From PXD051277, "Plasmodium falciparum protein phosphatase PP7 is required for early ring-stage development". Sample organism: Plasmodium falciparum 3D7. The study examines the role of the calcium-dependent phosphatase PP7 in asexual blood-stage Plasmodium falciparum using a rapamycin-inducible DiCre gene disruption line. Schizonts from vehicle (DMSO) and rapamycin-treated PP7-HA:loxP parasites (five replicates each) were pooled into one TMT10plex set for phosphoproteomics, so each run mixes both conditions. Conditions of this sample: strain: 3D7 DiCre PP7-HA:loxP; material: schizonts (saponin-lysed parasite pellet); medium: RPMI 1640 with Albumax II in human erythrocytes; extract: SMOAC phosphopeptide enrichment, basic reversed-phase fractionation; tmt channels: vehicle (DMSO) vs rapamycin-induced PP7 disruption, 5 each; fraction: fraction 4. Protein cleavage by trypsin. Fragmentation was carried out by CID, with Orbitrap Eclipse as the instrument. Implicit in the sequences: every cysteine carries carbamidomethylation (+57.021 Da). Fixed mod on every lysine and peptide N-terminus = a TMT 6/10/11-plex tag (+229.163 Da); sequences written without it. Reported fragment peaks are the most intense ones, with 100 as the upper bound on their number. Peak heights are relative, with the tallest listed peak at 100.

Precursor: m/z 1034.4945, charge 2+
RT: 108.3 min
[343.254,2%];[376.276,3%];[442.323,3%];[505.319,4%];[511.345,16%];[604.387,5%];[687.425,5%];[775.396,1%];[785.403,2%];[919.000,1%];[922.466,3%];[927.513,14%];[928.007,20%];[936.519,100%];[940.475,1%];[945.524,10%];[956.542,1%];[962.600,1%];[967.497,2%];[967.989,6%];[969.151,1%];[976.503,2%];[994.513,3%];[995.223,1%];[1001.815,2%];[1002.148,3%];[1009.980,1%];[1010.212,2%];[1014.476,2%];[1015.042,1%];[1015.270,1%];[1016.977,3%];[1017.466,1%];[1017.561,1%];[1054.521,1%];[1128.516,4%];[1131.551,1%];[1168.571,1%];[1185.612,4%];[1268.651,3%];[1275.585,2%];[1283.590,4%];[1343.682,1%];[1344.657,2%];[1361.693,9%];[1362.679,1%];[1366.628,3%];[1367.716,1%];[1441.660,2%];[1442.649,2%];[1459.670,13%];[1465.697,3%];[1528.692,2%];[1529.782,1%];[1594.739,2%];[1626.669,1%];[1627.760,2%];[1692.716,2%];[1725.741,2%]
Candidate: IVS(+79.97)PSFNNDT(+79.97)VEK (firm)
Calculated monoisotopic mass: 2066.9732 Da; Share of listed intensity explained: 36%; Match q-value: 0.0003; Protein: Histone-lysine N-methyltransferase, H3 lysine-4 specific (PF3D7_1221000, Q8I5K3)
Labelled peaks:
- 376.276: y1
- 505.319: y2
- 604.387: y3
- 785.403: y4
- 1014.476: y6
- 1128.516: y7
- 1275.585: y8
- 1459.670: y10
- 1626.669: y11
- 1725.741: y12
- 343.254: b1
- 442.323: b2
- 940.475: b6
- 1054.521: b7
- 1168.571: b8
- 1283.590: b9
- 1692.716: b12
- 687.425: y4-H3PO4
- 1361.693: y10-H3PO4
- 1441.660: y10-H2O
- 1442.649: y10-NH3
- 1528.692: y11-H3PO4
- 1627.760: y12-H3PO4
- 511.345: b3-H3PO4
- 775.396: b5-H2O
- 922.466: b6-H2O
- 956.542: b7-H3PO4
- 1185.612: b9-H3PO4
- 1366.628: b10-H3PO4
- 1465.697: b11-H3PO4
- 1594.739: b12-H3PO4